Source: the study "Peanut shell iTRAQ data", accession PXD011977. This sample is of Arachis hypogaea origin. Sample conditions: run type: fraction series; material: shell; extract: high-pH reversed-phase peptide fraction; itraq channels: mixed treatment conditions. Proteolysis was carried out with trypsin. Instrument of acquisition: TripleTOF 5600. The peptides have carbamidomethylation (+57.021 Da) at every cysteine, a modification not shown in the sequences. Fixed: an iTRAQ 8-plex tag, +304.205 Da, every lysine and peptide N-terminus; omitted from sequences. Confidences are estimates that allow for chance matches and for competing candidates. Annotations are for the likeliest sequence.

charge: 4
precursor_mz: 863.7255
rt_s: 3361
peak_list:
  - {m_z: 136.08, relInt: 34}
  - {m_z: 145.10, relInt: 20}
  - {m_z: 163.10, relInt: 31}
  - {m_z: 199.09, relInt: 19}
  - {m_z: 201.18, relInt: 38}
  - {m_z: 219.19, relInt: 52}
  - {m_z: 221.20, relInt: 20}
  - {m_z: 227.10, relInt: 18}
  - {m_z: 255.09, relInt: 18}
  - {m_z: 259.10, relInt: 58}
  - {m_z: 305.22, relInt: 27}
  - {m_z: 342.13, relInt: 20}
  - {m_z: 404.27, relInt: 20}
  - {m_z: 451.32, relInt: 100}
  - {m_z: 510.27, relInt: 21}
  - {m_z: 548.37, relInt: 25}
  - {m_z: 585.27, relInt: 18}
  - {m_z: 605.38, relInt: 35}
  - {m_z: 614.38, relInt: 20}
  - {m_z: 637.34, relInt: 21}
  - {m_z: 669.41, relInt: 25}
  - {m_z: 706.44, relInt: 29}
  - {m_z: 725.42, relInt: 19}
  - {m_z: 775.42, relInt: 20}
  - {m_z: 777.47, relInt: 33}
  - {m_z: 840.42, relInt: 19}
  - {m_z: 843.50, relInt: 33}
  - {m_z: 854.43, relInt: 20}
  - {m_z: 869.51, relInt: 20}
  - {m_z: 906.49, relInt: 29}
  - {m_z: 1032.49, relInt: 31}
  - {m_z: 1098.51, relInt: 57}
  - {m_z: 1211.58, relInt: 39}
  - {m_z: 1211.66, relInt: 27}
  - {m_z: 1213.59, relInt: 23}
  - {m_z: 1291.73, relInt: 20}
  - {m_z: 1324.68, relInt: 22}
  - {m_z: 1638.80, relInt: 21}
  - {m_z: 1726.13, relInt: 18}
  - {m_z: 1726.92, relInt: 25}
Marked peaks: {"305.22": "intact tag", "669.41": "y7", "637.34": "y13-H2O^2+", "775.42": "b6", "1291.73": "y13"}
Likeliest peptide: EAGGVGMILANTAASGEEVVADSHLVPAVAVGR
Posterior probability: 0.60
Observed mass: 3450.873 Da